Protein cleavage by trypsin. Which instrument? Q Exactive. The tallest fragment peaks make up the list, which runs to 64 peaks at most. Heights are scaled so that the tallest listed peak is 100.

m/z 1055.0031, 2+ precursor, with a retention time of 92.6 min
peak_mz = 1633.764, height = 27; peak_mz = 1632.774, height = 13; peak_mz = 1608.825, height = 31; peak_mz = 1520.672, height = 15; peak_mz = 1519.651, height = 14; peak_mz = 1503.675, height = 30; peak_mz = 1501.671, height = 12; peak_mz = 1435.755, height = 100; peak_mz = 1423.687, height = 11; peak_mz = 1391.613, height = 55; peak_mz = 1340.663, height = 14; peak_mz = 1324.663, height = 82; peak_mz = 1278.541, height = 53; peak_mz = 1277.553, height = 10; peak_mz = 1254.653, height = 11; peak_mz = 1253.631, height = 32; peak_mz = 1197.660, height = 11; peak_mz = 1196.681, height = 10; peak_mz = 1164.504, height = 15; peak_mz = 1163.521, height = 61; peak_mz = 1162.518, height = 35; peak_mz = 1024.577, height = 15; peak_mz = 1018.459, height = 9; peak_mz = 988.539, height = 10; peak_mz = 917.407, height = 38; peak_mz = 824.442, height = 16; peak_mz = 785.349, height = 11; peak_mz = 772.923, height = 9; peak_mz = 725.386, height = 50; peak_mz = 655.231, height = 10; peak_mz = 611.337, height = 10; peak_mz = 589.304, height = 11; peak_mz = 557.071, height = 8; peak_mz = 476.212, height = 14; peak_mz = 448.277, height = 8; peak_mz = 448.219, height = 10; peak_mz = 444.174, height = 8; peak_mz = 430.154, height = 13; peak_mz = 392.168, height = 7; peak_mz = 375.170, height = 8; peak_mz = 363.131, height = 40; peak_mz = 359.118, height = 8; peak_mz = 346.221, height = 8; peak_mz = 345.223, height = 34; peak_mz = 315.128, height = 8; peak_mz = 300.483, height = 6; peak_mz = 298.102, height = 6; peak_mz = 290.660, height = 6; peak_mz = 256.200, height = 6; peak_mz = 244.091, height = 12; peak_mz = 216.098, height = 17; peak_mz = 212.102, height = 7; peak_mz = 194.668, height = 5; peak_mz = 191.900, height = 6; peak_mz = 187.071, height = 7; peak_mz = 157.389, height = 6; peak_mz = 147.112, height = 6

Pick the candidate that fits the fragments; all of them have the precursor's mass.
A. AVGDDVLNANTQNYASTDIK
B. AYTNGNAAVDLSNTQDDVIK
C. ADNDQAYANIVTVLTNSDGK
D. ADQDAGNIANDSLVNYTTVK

Choose D, ADQDAGNIANDSLVNYTTVK.

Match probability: 0.99
Annotated peaks:
ion	m/z
y_1	147.112
y_4	448.277
y_5	611.337
y_6	725.386
y_7	824.442
y_9	1024.577
y_11	1253.631
y_12	1324.663
y_15	1608.825
b_2	187.071
b_3	315.128
b_4	430.154
b_8	785.349
b_3-17	298.102
b_7-17	655.231
internal-DAG	244.091
internal-DQD	359.118
Another precursor seems to contribute: TNM(+15.99)LLQLDGSTPAC(+57.02)EDIGR [z=2] - b_2 216.098, y_3 345.223, b_3 363.131, b_4 476.212, y_8 917.407, y_9 1018.459, y_11 1162.518